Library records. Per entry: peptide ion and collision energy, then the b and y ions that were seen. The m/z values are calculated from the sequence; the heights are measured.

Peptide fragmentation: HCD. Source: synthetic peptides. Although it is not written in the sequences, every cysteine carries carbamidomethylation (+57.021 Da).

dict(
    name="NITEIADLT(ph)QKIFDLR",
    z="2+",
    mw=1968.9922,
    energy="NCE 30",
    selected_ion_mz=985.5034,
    x=np.array([288.203, 458.225, 871.940, 228.134, 919.536, 550.298, 791.477, 1328.661, 663.382, 403.230, 757.373, 1100.550, 329.182, 1399.698]),
    abundance=np.array([100, 34, 34, 32, 29, 25, 24, 19, 18, 16, 13, 13, 12, 12]),
    ion=["y2", "b4", "y14^2+", "b2", "y7", "y4", "y6", "y10", "y5", "y3", "b7", "y8", "b3", "y11"]
)

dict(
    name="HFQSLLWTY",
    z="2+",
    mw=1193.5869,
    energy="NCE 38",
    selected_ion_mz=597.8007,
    x=np.array([182.081, 726.393, 283.129, 285.135, 613.309, 500.225, 413.193, 912.473, 456.740, 469.208, 1013.520]),
    abundance=np.array([100, 84, 81, 69, 69, 39, 27, 9, 4, 3, 2]),
    ion=["y1", "b6", "y2", "b2", "b5", "b4", "b3", "b7", "b7^2+", "y3", "b8"]
)

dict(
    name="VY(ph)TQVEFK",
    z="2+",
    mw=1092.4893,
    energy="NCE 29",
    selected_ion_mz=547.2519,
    x=np.array([751.398, 994.428, 343.105, 294.181, 572.212, 147.113, 423.224, 522.292, 671.280, 444.153, 650.351, 800.323]),
    abundance=np.array([100, 79, 69, 47, 28, 26, 24, 21, 16, 15, 12, 7]),
    ion=["y6", "y7", "b2", "y2", "b4", "y1", "y3", "y4", "b5", "b3", "y5", "b6"]
)

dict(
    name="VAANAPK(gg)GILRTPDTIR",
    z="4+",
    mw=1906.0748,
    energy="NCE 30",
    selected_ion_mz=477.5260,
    x=np.array([740.933, 494.291, 571.338, 776.452, 171.113, 517.970, 833.473, 692.407, 486.285, 389.251, 175.119, 427.230, 542.827, 603.343, 601.330, 356.193, 555.985, 242.150, 579.664, 702.378, 429.743, 468.767, 524.283, 578.328, 461.940]),
    abundance=np.array([100, 69, 62, 34, 19, 19, 18, 16, 11, 10, 7, 6, 6, 6, 5, 4, 4, 3, 3, 3, 2, 2, 2, 2, 1]),
    ion=["y12^2+", "y12^3+", "y10^2+", "y13^2+", "b2", "y13^3+", "y14^2+", "y11^2+", "y8^2+", "y3", "y1", "b5", "y9^2+", "y16^3+", "y5", "b4", "y14^3+", "b3", "y15^3+", "y6", "y7^2+", "b9^2+", "b6", "b16^3+", "y11^3+"]
)

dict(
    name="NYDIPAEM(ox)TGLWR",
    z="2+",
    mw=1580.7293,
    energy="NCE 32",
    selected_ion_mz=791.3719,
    x=np.array([278.114, 393.140, 1076.519, 538.763, 1304.630, 979.467, 175.119, 531.304, 779.387, 632.352, 908.429, 1189.603, 361.198, 506.225, 595.305]),
    abundance=np.array([100, 95, 84, 25, 7, 6, 5, 5, 5, 4, 4, 4, 3, 3, 2]),
    ion=["b2", "b3", "y9", "y9^2+", "y11", "y8", "y1", "y4", "y6", "y5", "y7", "y10", "y2", "b4", "y10^2+"]
)

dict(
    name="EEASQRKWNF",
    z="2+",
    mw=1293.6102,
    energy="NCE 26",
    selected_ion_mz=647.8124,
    x=np.array([518.770, 565.273, 583.291, 829.416, 259.092, 280.129, 508.251, 965.495, 1015.496, 1036.532, 483.251]),
    abundance=np.array([100, 100, 50, 50, 33, 33, 33, 33, 33, 33, 17]),
    ion=["y8^2+", "b9^2+", "y9^2+", "b7", "b2", "y2", "b8^2+", "y7", "b8", "y8", "y7^2+"]
)